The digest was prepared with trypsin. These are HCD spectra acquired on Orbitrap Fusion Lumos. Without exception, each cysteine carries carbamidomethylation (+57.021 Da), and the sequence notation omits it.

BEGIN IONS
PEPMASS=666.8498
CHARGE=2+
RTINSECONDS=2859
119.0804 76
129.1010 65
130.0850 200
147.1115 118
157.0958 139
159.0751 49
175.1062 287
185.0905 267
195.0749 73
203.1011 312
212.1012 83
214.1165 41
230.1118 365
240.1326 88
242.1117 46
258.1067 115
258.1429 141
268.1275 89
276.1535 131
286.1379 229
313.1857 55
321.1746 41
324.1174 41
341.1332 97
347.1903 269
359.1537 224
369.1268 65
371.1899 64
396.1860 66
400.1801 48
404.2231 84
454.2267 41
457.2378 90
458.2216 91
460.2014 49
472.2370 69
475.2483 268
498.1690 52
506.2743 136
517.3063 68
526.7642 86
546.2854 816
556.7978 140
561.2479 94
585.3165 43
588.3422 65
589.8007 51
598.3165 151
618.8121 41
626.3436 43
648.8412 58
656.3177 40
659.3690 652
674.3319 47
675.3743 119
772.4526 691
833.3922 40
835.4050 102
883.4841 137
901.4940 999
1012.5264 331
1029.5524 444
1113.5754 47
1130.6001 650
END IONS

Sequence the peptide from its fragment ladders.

The precursor at m/z 666.8498, charge 2+, has a neutral mass of 1331.685 Da.

We read the y series from the C-terminus, starting from water plus a proton (19.018):
y1 147.1115: +128.0937 = K
y2 276.1535: +129.0420 = E
y3 347.1903: +71.0368 = A
y4 475.2483: +128.0580 = Q
y5 546.2854: +71.0371 = A
y6 659.3690: +113.0836 = L/I
y7 772.4526: +113.0836 = L/I
y8 901.4940: +129.0414 = E
y9 1029.5524: +128.0584 = Q
y10 1130.6001: +101.0477 = T
Last y ion to MH+: 202.09 = possibly A + M, or T + T (order not shown)

b-ion ladder, read starting at the N-terminus, from a single proton (1.007):
b2 203.1011: +202.0938 = possibly A + M, or T + T (order not shown)
b ion 561.2479: +358.1468 = unidentified residues
b ion 674.3319: +113.0840 = L/I

That gives {202.0938}TQELLAQAEK; these steps do not settle the rest. Each L may be isoleucine.

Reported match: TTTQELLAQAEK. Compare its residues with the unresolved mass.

Gap 202.0938 -> TT (202.095)
The whole peptide comes to 1331.693 Da, against 1331.685 measured.

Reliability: very high
Annotated peaks: 147.1115: y1, 276.1535: y2, 347.1903: y3, 475.2483: y4, 546.2854: y5, 659.3690: y6, 772.4526: y7, 901.4940: y8, 1029.5524: y9, 1130.6001: y10, 203.1011: b2, 561.2479: b5, 674.3319: b6, 129.1010: y1-H2O, 130.0850: y1-NH3, 258.1429: y2-H2O, 457.2378: y4-H2O, 458.2216: y4-NH3, 883.4841: y8-H2O, 1012.5264: y9-NH3, 506.2743: y9-H2O²⁺, 1113.5754: y10-NH3, 556.7978: y10-H2O²⁺, 185.0905: b2-H2O, 286.1379: b3-H2O, 656.3177: b6-H2O, 175.1062: a2, 212.1012: int. TQ-H2O, 230.1118: int. TQ, 258.1067: int. QE, 313.1857: int. LAQ, 359.1537: int. TQE, 371.1899: int. QEL, 400.1801: int. AQAE, 460.2014: int. TTQE, 472.2370: int. TQEL